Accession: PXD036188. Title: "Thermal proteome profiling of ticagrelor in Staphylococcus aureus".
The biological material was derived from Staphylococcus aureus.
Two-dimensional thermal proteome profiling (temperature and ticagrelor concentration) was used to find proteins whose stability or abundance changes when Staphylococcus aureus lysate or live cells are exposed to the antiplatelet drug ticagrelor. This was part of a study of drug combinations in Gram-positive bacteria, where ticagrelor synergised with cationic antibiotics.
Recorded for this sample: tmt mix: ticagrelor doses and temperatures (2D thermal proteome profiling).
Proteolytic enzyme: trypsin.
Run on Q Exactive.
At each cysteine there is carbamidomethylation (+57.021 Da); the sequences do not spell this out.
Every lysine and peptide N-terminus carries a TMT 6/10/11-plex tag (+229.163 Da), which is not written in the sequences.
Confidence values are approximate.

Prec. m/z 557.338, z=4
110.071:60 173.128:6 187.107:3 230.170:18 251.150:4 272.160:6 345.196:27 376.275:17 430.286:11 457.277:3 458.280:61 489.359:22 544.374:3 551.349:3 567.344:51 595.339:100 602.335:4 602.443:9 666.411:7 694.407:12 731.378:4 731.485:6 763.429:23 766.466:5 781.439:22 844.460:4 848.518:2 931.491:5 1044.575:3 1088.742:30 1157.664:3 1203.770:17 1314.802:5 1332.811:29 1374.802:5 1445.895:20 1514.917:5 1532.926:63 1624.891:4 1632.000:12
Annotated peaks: {"110.071": "imm H", "187.107": "int(VS)", "230.170": "intact tag", "251.150": "int(LH)", "345.196": "b1", "376.275": "y1", "430.286": "a2", "458.280": "b2", "489.359": "y2", "567.344": "a3", "595.339": "b3", "602.335": "int(EDK)", "602.443": "y3", "666.411": "a4", "694.407": "b4", "731.378": "int(EDKE)", "731.485": "y4", "763.429": "b5-H2O", "781.439": "b5", "1088.742": "y5", "1203.770": "y6", "1314.802": "y7-H2O", "1332.811": "y7", "1445.895": "y8", "1514.917": "y9-H2O", "1532.926": "y9", "1624.891": "b10", "1632.000": "y10"}
Possible peptides:
- DLHVSIEDKEILK (firm, 99%)
Elemental formula: C92[13C]12H175N20[15N]3O29; Theoretical neutral mass: 2225.3240 Da